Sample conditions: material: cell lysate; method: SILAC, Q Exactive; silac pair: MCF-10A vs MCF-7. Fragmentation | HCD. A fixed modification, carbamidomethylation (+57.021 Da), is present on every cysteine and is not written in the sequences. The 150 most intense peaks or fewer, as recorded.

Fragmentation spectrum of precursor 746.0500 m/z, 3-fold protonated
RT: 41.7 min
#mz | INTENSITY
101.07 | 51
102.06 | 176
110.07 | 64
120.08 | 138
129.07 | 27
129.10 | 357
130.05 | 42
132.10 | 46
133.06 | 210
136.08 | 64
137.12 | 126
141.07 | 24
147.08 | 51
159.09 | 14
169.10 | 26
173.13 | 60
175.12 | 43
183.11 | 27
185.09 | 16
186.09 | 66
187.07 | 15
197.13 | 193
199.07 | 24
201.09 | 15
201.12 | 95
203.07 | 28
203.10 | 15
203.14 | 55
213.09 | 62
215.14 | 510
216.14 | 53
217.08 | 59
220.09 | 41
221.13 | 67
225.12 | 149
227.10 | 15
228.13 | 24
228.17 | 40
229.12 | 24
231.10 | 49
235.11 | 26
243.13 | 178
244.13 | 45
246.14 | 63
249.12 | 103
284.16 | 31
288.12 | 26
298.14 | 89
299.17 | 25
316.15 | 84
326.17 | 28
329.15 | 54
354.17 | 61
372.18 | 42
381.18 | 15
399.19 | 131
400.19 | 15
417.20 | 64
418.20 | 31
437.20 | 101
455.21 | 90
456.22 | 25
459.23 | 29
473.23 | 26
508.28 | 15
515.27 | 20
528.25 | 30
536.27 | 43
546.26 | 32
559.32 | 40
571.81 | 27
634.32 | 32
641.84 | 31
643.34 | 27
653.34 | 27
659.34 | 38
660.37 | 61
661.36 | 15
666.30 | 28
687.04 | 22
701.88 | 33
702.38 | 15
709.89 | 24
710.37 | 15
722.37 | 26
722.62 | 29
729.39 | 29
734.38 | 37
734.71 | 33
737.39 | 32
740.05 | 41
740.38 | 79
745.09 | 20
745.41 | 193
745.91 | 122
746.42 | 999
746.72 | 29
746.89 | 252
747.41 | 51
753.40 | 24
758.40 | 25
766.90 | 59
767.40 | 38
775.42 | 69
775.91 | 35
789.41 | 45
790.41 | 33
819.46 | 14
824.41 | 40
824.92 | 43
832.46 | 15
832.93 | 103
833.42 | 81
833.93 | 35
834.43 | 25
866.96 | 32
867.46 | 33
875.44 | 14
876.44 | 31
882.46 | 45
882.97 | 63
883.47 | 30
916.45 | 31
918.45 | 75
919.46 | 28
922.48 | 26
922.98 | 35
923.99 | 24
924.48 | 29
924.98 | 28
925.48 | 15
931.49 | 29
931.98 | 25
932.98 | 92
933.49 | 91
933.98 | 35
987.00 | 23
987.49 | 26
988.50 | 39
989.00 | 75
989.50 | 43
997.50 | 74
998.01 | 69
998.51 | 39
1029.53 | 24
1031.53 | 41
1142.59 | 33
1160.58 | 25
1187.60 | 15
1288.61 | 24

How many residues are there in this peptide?
19 amino acid residues.

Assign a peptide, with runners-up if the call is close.
ELETVDFKDKLEETKGQIN [confident]

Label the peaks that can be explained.
a(2) at 215.14 | y(1) at 133.06 | b(2) at 243.13 | a(1) at 102.06 | b(2)-H2O at 225.12 | immonium F at 120.08 | y(14)^2 at 832.93 | int. TV at 201.12 | y(16)^2 at 932.98 | y(16)^2 M+1 at 933.49 | b(4)-H2O at 455.21 | int. TVD-H2O at 298.14 | int. TVD at 316.15 | y(14)^2 M+1 at 833.42 | precursor-NH3^3 at 740.38 | y(17)-NH3^2 at 989.00 | y(8) at 918.45 | y(17)^2 at 997.50 | y(17)^2 M+1 at 998.01 | y(13)^2 at 775.42 | int. GQ at 186.09 | y(2) at 246.14 | y(15)^2 M+1 at 882.97 | int. ET-H2O at 213.09 | b(3)-H2O at 354.17 | y(6) at 660.37 | int. TV-CO at 173.13 | y(13)-NH3^2 at 766.90 | a(2) M+1 at 216.14 | immonium Q at 101.07 | int. ET at 231.10 | y(15)^2 at 882.46 | int. KD at 244.13 | y(7) at 789.41 | y(17)-NH3^2 M+1 at 989.50 | b(3) at 372.18 | y(9) at 1031.53 | precursor-H2O^3 at 740.05 | y(5) at 559.32 | y(14)-NH3^2 at 824.41 | y(17)^2 M+2 at 998.51 | y(17)-H2O^2 at 988.50 | y(13)-NH3^2 M+1 at 767.40 | y(16)^2 M+2 at 933.98 | b(16)-H2O^2 at 922.98 | y(13)^2 M+1 at 775.91 | y(7) M+1 at 790.41 | y(12)^2 at 701.88 | y(10)-NH3 at 1142.59 | y(15)^2 M+2 at 883.47 | y(8) M+1 at 919.46 | int. TV-H2O at 183.11 | y(10)-NH3^2 at 571.81 | y(6)-NH3 at 643.34 | b(17)-NH3^2 at 987.49 | b(4) at 473.23 | b(4)-H2O M+1 at 456.22 | int. GQI at 299.17 | y(2)-H2O at 228.13 | y(2)-NH3 at 229.12 | b(17)-H2O^2 at 987.00 | int. ET-CO at 203.10 | y(12)^2 M+1 at 702.38 | b(10)-H2O at 1187.60